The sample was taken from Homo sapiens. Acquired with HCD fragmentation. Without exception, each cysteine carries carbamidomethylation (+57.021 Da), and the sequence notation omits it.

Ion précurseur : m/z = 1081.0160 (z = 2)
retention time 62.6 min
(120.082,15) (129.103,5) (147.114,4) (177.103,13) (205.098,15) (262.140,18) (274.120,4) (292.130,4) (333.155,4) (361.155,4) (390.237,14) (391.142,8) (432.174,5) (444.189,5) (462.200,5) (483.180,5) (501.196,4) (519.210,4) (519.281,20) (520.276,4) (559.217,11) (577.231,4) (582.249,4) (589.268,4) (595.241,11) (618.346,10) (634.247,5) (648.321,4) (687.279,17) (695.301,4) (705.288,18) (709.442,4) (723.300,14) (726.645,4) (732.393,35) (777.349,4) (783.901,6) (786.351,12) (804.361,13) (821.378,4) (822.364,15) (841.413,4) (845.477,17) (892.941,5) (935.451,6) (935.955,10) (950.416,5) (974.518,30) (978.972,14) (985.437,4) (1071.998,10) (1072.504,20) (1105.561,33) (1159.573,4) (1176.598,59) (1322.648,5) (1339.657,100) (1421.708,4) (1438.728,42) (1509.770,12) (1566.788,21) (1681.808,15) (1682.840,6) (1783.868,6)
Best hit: GFSSTDGAVYAMEINVEKDK (almost certain)
PTMs: none | Calculated mass: 2160.0045 Da | Intensity explained: 84% | Backbone bonds with an ion: 17 of 19 | Neutral mass: 2160.017 Da
Assigned peaks:
- immonium F, 120.082
- y_1-H2O, 129.103
- y_1, 147.114
- a_2, 177.103
- b_2, 205.098
- y_2, 262.140
- b_3-H2O, 274.120
- b_3, 292.130
- b_4-H2O, 361.155
- y_3, 390.237
- b_5-H2O, 462.200
- y_4, 519.281
- b_6-H2O, 577.231
- b_6, 595.241
- y_5, 618.346
- b_7-H2O, 634.247
- a_8, 695.301
- b_8-H2O, 705.288
- b_8, 723.300
- y_6, 732.393
- y_14(2+), 783.901
- b_9-H2O, 804.361
- b_9, 822.364
- y_15(2+), 841.413
- y_7, 845.477
- y_17(2+), 935.451
- y_17(2+) M+1, 935.955
- y_8, 974.518
- y_18(2+), 978.972
- b_10, 985.437
- parent-H2O(2+), 1071.998
- parent-NH3(2+), 1072.504
- y_9, 1105.561
- y_10-NH3, 1159.573
- y_10, 1176.598
- y_11-NH3, 1322.648
- y_11, 1339.657
- y_12-NH3, 1421.708
- y_12, 1438.728
- y_13, 1509.770
- y_14, 1566.788
- y_15, 1681.808